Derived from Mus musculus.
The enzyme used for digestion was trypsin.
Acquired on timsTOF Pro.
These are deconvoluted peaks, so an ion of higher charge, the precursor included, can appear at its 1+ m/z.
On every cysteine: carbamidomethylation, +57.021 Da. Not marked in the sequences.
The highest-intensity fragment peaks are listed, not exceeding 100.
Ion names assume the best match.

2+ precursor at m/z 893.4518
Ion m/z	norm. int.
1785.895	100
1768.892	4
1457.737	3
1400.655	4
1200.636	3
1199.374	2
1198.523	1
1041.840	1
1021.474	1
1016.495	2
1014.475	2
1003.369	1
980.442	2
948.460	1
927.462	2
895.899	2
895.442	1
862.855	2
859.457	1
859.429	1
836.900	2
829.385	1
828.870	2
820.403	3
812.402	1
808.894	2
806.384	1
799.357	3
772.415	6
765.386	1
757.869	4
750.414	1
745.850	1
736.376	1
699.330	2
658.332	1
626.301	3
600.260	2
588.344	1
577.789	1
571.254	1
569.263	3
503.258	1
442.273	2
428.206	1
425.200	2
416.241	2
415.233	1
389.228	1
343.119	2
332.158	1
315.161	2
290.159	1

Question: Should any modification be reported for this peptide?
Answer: No, nothing to report.

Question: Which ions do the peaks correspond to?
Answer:
  588.344 y5
  772.415 y7
  859.457 y8
  1457.737 y15
  757.869 y16^2+
  836.900 y18^2+
  799.357 b10
  927.462 b11
  1014.475 b12
  699.330 b16^2+
  820.403 b18^2+
  658.332 y6-17
  569.263 b8-18
  626.301 b15-18^2+
  1785.895 prec

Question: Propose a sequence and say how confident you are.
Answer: LGTGGGGSPDKSPSAQELK - 0.99